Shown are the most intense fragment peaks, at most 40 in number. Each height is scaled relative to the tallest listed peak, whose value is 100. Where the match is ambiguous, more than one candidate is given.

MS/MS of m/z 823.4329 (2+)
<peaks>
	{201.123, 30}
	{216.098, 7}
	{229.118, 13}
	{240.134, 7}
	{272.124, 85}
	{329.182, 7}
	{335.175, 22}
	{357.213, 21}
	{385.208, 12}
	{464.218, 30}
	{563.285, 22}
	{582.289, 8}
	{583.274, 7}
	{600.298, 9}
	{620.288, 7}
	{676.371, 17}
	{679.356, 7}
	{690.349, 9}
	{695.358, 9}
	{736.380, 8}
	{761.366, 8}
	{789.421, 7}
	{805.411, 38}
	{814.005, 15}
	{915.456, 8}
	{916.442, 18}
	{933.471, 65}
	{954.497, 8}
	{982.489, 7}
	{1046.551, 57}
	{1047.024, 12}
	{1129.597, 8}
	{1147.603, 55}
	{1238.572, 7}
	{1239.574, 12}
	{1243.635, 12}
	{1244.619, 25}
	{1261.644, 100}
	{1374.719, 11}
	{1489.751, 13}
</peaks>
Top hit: GVDINTLQEIVEGMK
Reliability: confident, 99%
Not ruled out: nothing close
Mods: none
Mass error: +7.3 ppm
Explained intensity: 87%
Cleavages seen: 11 of 14
Identified fragments:
<peaks>
	{201.123, 30} <int DI-28>
	{216.098, 7} <int NT>
	{229.118, 13} <int DI>
	{240.134, 7} <?>
	{272.124, 85} <b3>
	{329.182, 7} <int INT>
	{335.175, 22} <y3>
	{357.213, 21} <a4>
	{385.208, 12} <b4>
	{464.218, 30} <y4>
	{563.285, 22} <y5>
	{582.289, 8} <b6-18>
	{583.274, 7} <b6-17>
	{600.298, 9} <b6>
	{620.288, 7} <?>
	{676.371, 17} <y6>
	{679.356, 7} <y12-17^2>
	{690.349, 9} <?>
	{695.358, 9} <?>
	{736.380, 8} <y13-18^2>
	{761.366, 8} <?>
	{789.421, 7} <?>
	{805.411, 38} <y7>
	{814.005, 15} <?>
	{915.456, 8} <y8-18>
	{916.442, 18} <y8-17>
	{933.471, 65} <y8>
	{954.497, 8} <?>
	{982.489, 7} <?>
	{1046.551, 57} <y9>
	{1047.024, 12} <?>
	{1129.597, 8} <y10-18>
	{1147.603, 55} <y10>
	{1238.572, 7} <?>
	{1239.574, 12} <?>
	{1243.635, 12} <y11-18>
	{1244.619, 25} <y11-17>
	{1261.644, 100} <y11>
	{1374.719, 11} <y12>
	{1489.751, 13} <y13>
</peaks>

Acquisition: The sample originates from Homo sapiens. Fragmentation used: HCD.